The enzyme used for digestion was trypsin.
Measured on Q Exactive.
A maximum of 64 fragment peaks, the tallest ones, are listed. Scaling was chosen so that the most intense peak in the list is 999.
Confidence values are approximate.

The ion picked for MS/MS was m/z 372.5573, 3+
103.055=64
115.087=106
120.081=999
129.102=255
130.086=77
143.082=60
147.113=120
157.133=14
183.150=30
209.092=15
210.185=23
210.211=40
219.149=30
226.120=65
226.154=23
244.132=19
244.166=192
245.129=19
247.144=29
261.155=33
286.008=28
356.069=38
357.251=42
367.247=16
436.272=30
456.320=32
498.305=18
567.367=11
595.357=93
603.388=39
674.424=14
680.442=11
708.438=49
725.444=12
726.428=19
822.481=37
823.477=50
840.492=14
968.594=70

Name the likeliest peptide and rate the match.
* FPIRVELNK (confident)

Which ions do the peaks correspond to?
{"y1": 147.11, "y2": 261.16, "y7(2+)": 436.27, "y8": 968.59, "b2": 245.13, "y1-H2O": 129.10, "y1-NH3": 130.09, "y2-NH3": 244.13, "internal-PIR": 367.25, "internal-IRVE": 498.31, "internal-PIRVE": 595.36, "internal-PIRVEL": 708.44, "immonium F": 120.08}

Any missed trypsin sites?
It contains 1, located after R4.

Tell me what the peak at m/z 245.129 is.
The annotation at m/z 245.129 is b2, which stands for the first 2 residues (FP), charge 1+.

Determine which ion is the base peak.
The ion immonium F accounts for m/z 120.081: the immonium ion of phenylalanine.